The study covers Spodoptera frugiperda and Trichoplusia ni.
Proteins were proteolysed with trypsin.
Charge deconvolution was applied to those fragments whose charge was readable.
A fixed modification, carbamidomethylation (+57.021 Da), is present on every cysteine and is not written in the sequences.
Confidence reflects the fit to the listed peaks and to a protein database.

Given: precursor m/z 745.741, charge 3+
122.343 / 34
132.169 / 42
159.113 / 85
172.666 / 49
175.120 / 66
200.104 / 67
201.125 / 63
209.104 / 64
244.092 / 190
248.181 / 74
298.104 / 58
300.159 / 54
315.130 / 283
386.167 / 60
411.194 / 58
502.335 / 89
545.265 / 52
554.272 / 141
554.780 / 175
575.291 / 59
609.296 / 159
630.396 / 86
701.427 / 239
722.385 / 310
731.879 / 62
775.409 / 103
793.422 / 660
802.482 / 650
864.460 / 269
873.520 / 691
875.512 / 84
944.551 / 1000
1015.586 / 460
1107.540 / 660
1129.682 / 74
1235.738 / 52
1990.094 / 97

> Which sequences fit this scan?
AHTALDLAAQDLAAATAQTLLR
Confidence: confident

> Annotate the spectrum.
175.120 (y1), 502.335 (y4), 630.396 (y5), 701.427 (y6), 802.482 (y7), 873.520 (y8), 944.551 (y9), 1015.586 (y10), 209.104 (b2), 609.296 (b6), 722.385 (b7), 793.422 (b8), 864.460 (b9), 1107.540 (b11), 554.272 (b11^2), 775.409 (b8-18), 545.265 (b11-18^2), 200.104 (int(AQ)), 244.092 (int(QD)), 300.159 (int(ALD)), 315.130 (int(AQD)), 386.167 (int(AAQD))